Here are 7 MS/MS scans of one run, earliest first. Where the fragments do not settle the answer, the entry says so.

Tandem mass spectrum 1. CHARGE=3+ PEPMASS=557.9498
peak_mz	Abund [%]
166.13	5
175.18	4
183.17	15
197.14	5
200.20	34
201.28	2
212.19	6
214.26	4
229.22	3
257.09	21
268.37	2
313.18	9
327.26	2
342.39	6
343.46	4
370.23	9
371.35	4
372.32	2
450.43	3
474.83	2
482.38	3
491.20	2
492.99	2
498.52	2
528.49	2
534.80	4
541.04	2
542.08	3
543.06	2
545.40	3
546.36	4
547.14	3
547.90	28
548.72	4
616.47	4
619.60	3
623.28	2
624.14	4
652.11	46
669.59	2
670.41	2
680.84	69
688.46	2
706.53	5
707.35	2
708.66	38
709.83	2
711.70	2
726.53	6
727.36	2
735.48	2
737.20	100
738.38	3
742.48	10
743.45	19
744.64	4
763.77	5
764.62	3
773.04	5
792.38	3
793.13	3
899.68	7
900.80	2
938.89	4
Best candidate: unknown

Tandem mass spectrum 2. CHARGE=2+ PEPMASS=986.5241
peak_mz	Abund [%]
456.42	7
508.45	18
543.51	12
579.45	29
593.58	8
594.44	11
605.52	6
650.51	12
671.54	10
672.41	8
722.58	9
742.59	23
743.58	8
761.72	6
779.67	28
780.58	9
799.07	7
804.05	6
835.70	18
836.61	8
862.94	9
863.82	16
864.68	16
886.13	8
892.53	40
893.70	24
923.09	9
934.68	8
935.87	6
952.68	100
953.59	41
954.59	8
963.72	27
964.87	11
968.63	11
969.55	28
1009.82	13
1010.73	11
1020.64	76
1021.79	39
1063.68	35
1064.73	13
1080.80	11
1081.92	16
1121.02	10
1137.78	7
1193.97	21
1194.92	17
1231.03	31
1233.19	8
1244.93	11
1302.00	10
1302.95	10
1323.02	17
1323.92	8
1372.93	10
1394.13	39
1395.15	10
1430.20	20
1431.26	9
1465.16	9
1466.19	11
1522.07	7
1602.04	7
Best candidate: K[Carbamidomethyl]GQHAAEIQPLAQSHATK
P(correct): 0.40
Competing matches: [Carbamidomethyl]-KGQHAAEIQPLAQSHATK, 0.25; KGQH[Carbamidomethyl]AAEIQPLAQSHATK, 0.10
These differ only in where the modification sits.
Explained peaks for the first candidate: y4 at 456.42, b4 at 508.45, y5 at 543.51, b5 at 579.45, b6 at 650.51, y6 at 671.54, y7 at 742.59, y7 isotope at 743.58, b7-H2O at 761.72, b7 at 779.67, b7 isotope at 780.58, b8 at 892.53, b8 isotope at 893.70, y9-H2O at 934.68, y9 at 952.68, y9 isotope at 953.59, b9 at 1020.64, b9 isotope at 1021.79, y10-NH3 at 1063.68, y10-NH3 isotope at 1064.73, y10 at 1080.80, y11 at 1193.97, y11 isotope at 1194.92, b11 at 1231.03, b12 at 1302.00, b12 isotope at 1302.95, y12 at 1323.02, y12 isotope at 1323.92, y13 at 1394.13, y13 isotope at 1395.15, b13 at 1430.20, b13 isotope at 1431.26, y14 at 1465.16, y15 at 1602.04

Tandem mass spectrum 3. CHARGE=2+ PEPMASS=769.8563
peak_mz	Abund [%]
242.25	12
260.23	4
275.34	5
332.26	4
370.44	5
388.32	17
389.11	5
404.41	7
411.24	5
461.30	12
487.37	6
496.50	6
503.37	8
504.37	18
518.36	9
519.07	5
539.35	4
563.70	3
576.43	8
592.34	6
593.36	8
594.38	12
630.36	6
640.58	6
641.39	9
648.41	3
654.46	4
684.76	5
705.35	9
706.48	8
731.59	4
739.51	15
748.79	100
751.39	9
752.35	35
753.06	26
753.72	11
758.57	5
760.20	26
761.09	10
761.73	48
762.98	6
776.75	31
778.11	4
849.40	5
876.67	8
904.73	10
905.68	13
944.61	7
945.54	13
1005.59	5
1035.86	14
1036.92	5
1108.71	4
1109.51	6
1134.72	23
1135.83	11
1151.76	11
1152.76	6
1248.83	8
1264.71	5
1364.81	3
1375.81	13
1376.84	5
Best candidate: [Carbamyl]-SEEDMKGSEDLKK
P(correct): 0.85
Competing matches: -
Explained peaks: b2-H2O at 242.25, b2 at 260.23, y2 at 275.34, y3-H2O at 370.44, y3 at 388.32, y4 at 503.37, b4 at 504.37, y9^2+ at 518.36, y11^2+ at 640.58, y7-H2O at 758.57, y7 at 776.75, y8 at 904.73, y9 at 1035.86, y9 isotope at 1036.92, b10-NH3 at 1134.72, b10-NH3 isotope at 1135.83, b10 at 1151.76, b10 isotope at 1152.76, b11 at 1264.71, a12 at 1364.81, b12-NH3 at 1375.81, b12-NH3 isotope at 1376.84

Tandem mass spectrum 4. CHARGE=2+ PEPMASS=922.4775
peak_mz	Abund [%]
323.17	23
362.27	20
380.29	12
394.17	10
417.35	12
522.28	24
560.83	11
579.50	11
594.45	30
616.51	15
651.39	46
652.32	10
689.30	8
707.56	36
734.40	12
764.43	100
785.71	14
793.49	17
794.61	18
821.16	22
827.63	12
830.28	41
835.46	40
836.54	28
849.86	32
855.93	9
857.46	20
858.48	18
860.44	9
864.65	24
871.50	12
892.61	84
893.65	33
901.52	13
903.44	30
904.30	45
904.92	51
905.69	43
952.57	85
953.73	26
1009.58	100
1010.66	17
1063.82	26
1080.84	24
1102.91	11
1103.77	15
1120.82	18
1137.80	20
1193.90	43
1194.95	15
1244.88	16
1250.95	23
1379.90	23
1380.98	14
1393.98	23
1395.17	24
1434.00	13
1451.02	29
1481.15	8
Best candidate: GQHAAEIQPLAQSH[Carbamidomethyl]ATK
P(correct): 0.35
Competing matches: GQHAAE[Carbamidomethyl]IQPLAQSHATK, 0.20; GQH[Carbamidomethyl]AAEIQPLAQSHATK, 0.10; GQHAAEIQPLAQSHATK[Carbamidomethyl], 0.05
These differ only in where the modification sits.
Explained peaks for the first candidate: b3 at 323.17, b4 at 394.17, b6 at 594.45, b7-H2O at 689.30, b7 at 707.56, y15^2+ at 830.28, b8 at 835.46, b16^2+ at 849.86, y9 at 1009.58, y9 isotope at 1010.66, y10-NH3 at 1120.82, y10 at 1137.80, b12 at 1244.88, y11 at 1250.95, y12 at 1379.90, y12 isotope at 1380.98, y13 at 1451.02

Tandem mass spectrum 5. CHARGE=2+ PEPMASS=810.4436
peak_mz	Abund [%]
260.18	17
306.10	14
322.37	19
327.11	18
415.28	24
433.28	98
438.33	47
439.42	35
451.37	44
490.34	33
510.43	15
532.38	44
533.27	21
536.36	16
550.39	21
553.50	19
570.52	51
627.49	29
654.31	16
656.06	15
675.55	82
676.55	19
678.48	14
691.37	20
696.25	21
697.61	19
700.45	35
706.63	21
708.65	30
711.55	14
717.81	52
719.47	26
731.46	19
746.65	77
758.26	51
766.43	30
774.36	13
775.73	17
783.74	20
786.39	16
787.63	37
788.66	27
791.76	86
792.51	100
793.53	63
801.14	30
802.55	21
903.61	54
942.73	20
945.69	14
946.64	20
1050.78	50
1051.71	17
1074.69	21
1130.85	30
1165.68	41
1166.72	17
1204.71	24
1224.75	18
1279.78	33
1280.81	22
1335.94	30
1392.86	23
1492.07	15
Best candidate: KVINDFVEK[Carbamidomethyl]GTQGK
P(correct): 0.90
Competing matches: -
Explained peaks: y4-H2O at 415.28, y4 at 433.28, b4-NH3 at 438.33, y5 at 490.34, b5-NH3 at 553.50, b5 at 570.52, y6 at 675.55, y6 isotope at 676.55, b6-NH3 at 700.45, y13^2+ at 746.65, prec-H2O^2+ at 801.14, y8 at 903.61, b8 at 945.69, y9 at 1050.78, y9 isotope at 1051.71, b9 at 1130.85, y10 at 1165.68, y10 isotope at 1166.72, y11 at 1279.78, y11 isotope at 1280.81, y12 at 1392.86, y13 at 1492.07

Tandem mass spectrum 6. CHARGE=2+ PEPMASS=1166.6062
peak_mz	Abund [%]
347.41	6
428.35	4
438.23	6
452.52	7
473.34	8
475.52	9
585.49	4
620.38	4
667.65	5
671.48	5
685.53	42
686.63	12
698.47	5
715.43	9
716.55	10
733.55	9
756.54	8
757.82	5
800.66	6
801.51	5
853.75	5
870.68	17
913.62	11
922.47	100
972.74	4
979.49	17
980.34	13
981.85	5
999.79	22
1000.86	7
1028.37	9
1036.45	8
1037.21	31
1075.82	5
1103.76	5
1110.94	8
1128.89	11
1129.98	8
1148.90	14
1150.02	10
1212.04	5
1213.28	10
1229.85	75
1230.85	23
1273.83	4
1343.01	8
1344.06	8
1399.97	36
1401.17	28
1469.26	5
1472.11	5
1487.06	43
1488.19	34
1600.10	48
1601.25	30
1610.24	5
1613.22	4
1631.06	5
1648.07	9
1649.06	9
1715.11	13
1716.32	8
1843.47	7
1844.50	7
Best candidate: IFNN[Deamidated]GADLSGITEENAPLKLSK
P(correct): 0.95
Competing matches: -
Explained peaks: b4-NH3 at 473.34, y4 at 475.52, y6-H2O at 667.65, y6 at 685.53, y6 isotope at 686.63, b7-H2O at 715.43, b7-NH3 at 716.55, b7 at 733.55, y7 at 756.54, y15^2+ at 800.66, y8-NH3 at 853.75, y8 at 870.68, y18^2+ at 922.47, b10-H2O at 972.74, y9-H2O at 981.85, y9 at 999.79, y9 isotope at 1000.86, b11 at 1103.76, y10 at 1128.89, y10 isotope at 1129.98, y11 at 1229.85, y11 isotope at 1230.85, y12 at 1343.01, y13 at 1399.97, y14 at 1487.06, y14 isotope at 1488.19, y15 at 1600.10, y15 isotope at 1601.25, b16 at 1648.07, b16 isotope at 1649.06, y16 at 1715.11

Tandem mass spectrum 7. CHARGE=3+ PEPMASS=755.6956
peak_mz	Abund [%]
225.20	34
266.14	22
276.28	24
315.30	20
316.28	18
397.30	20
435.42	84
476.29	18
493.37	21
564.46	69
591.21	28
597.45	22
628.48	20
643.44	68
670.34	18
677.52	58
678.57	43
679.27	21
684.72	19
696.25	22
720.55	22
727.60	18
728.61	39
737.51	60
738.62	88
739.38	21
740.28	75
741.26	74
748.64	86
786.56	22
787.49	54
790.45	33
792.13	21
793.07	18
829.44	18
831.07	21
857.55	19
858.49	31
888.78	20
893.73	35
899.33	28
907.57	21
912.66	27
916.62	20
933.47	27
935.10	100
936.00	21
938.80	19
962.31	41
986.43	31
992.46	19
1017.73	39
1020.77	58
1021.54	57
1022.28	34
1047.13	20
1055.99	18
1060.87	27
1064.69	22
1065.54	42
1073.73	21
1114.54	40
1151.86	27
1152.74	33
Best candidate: HSGDFGADAQGAMSK[Carbamidomethyl]ALELFR
P(correct): 0.85
Competing matches: -
Explained peaks: b2 at 225.20, b4 at 397.30, y3 at 435.42, y4 at 564.46, y5 at 677.52, y13^2+ at 740.28, y6 at 748.64, b8 at 787.49, b9 at 858.49, y17^2+ at 935.10, b10 at 986.43, y8 at 1020.77, y20^2+ at 1064.69, b12 at 1114.54, y9 at 1151.86

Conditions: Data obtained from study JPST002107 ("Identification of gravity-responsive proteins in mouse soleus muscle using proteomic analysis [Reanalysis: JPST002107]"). Sample species: Mus musculus. The sample: strain: C57BL/6J; material: soleus muscle; treatment: spaceflight. The sample was digested using trypsin. Analysis was carried out on LTQ Orbitrap Elite. The fragment scans are low resolution (about ±0.5 m/z).